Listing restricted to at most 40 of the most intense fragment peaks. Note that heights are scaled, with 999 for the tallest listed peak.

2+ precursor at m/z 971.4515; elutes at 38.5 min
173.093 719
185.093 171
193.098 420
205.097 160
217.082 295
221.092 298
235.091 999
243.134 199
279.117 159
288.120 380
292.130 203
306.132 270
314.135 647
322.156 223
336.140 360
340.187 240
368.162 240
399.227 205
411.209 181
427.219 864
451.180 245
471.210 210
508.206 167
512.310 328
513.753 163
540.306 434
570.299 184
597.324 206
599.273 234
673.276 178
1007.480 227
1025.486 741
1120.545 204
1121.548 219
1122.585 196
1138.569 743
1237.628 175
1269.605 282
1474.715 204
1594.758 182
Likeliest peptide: SPELIGAGDQGIMFGYATD (0.99)
Formula: C85H128N20O30S
Cleavages seen: 10 of 18
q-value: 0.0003
Assignments: 173.093 = internal AT | 185.093 = b2+ | 193.098 = internal GY-CO | 205.097 = internal FG | 217.082 = y2-H2O+ | 221.092 = internal GY | 235.091 = y2+ | 243.134 = internal EL | 279.117 = internal MF | 288.120 = y3-H2O+ | 292.130 = internal GYA | 306.132 = y3+ | 314.135 = b3+ | 336.140 = internal MFG | 340.187 = internal PEL | 368.162 = internal FGY | 427.219 = b4+ | 451.180 = y4-H2O+ | 508.206 = y5-H2O+ | 512.310 = a5+ | 540.306 = b5+ | 597.324 = b6+ | 673.276 = y6+ | 1007.480 = b11-H2O+ | 1025.486 = b11+ | 1120.545 = b12-H2O+ | 1121.548 = b12-NH3+ | 1138.569 = b12+ | 1269.605 = b13+

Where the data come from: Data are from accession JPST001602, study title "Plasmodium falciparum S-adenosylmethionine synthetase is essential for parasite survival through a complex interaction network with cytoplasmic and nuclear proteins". The sample: organism: Plasmodium falciparum; strain: NF54; extract: streptavidin pull-down of biotinylated proteins; method: nanoLC-MS/MS Orbitrap Exploris 480 DDA positive mode. Protease: trypsin. Fragmented using HCD.